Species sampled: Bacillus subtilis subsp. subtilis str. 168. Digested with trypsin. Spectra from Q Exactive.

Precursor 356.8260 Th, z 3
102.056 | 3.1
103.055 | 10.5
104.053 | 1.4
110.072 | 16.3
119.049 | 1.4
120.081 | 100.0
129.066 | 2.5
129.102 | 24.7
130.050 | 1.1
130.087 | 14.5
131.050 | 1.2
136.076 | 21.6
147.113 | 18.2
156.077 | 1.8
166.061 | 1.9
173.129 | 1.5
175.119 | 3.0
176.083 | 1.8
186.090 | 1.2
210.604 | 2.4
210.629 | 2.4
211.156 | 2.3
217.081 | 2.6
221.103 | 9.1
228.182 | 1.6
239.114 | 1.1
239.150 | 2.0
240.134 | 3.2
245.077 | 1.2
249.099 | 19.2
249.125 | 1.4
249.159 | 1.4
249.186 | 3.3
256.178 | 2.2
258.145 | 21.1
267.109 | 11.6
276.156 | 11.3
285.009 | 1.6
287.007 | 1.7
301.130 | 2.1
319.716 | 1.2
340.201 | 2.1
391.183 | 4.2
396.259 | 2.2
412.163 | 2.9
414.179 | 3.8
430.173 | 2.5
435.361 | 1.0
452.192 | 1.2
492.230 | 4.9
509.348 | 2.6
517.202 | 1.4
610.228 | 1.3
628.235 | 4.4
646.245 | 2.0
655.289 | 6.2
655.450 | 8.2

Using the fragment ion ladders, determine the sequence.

The precursor m/z of 356.8260 at charge 3+ translates to a neutral mass of 1067.456 Da.

The y series is read from the C-terminus and starts from water plus a proton (19.018):
y1 147.113: +128.095 = K
y2 276.156: +129.043 = E
y3 391.183: +115.027 = D
y4 492.230: +101.047 = T
y5 655.289: +163.059 = Y
The gap from the last y ion to the whole peptide (MH+) is 413.17, which corresponds to a gap that this step does not resolve

From these steps alone: <gap 413.17>YTDEK.

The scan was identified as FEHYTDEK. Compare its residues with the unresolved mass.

413.17 Da is FEH, whose residues add up to 413.170.
Peptide mass: 1067.456 Da (calculated).

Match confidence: 0.99
Annotation: Imm-E (102.056), Imm-H (110.072), Imm-F (120.081), y1-H2O (129.102), y1-NH3 (130.087), Imm-Y (136.076), y1 (147.113), internal TD (217.081), internal EH-CO (239.114), internal DE (245.077), internal EH-H2O (249.099), a2 (249.125), y2-H2O (258.145), internal EH (267.109), y2 (276.156), internal HY (301.130), y3 (391.183), internal EHY-H2O (412.163), b3 (414.179), internal EHY (430.173), y7-H2O²⁺ (452.192), y4 (492.230), internal HYTD (517.202), y5 (655.289)